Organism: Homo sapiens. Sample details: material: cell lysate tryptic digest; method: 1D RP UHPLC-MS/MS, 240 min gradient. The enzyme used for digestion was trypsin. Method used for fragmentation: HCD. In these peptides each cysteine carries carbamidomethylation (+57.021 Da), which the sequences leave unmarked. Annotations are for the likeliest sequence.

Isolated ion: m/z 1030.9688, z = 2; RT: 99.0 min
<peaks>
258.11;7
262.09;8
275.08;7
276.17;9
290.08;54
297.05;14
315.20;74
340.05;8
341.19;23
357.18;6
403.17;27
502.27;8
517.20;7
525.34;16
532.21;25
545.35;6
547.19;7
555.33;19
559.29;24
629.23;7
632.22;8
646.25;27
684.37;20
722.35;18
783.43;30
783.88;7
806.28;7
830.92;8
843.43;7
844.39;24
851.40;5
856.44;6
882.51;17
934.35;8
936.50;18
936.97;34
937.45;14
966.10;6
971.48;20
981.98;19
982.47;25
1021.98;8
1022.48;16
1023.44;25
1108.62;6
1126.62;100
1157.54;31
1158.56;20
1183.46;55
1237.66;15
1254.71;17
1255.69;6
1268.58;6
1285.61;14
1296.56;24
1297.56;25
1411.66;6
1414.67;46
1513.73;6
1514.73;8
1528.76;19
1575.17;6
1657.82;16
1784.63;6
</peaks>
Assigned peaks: {"a2": 262.09, "b2": 290.08, "y3": 341.19, "internal LEN": 357.18, "b3": 403.17, "internal LENC": 517.20, "b4": 532.21, "y5": 555.33, "b5-NH3": 629.23, "b5": 646.25, "y6": 684.37, "y7": 783.43, "b6": 806.28, "y8": 882.51, "b7": 934.35, "prec-NH3++": 1021.98, "prec-NH3++ M+1": 1022.48, "y10-H2O": 1108.62, "y10": 1126.62, "y11-NH3": 1237.66, "y13": 1528.76, "y14": 1657.82}
Top candidate: CELENCQPFVVETLHGK via the M+1 peak (90%)
Mods: only the fixed ones
Formula: C88H138N24O29S2
Monoisotopic mass: 2058.9503 Da
Intensity explained: 40%
Bonds covered: 11 of 16
Protein: Amidophosphoribosyltransferase (PPAT, Q06203)
Taxon: Homo sapiens
Neutral mass: 2059.923 Da (M+1 peak)
Order not shown by the fragments: C1-E2, P8-F9, T13-L14, H15-K17